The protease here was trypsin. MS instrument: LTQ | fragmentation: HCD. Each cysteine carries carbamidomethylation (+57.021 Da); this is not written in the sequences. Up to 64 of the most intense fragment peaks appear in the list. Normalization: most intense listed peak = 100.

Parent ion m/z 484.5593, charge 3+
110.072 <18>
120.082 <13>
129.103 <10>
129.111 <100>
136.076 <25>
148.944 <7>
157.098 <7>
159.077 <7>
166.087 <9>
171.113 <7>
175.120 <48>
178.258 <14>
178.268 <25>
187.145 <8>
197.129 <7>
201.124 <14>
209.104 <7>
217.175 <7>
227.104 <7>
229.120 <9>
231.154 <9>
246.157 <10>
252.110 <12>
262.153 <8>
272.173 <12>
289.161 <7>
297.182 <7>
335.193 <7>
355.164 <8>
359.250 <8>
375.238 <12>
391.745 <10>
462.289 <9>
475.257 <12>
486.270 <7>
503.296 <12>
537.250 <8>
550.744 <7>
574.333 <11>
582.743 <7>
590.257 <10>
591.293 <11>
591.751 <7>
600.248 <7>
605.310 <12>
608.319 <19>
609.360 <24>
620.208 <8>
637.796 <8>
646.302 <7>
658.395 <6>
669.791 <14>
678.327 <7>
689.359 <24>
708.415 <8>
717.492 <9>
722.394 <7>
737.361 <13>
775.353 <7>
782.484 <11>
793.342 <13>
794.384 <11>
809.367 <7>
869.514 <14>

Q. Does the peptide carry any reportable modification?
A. Yes, as follows: oxidation on M10.

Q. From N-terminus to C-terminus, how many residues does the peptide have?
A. Its length is 13 residues.

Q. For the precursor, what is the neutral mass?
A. Using (m/z − 1.00728) × 3, the mass is 1450.656 Da.

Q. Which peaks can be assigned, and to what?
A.
- 175.120: y1
- 537.250: y5
- 775.353: y7
- 591.751: y10++
- 669.791: y12++
- 171.113: b2
- 582.743: y10-H2O++
- 637.796: y12-CH4SO++
- 110.072: immonium H
- 136.076: immonium Y

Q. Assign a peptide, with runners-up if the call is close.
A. IGVEYDTHGM(ox)TGR (confidence 0.99)

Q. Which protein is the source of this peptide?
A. Probable Xaa-Pro dipeptidase protein (RHE_CH03021, Q2K5U8), residues 112 to 124.

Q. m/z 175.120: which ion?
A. The ion at m/z 175.120 is y1, corresponding to the last residue (R), charge 1+.

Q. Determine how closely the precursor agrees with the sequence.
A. The deviation from the calculated m/z of 484.5576 is +3.4 ppm.

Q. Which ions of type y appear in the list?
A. y1, y5, y7, y10 and y12.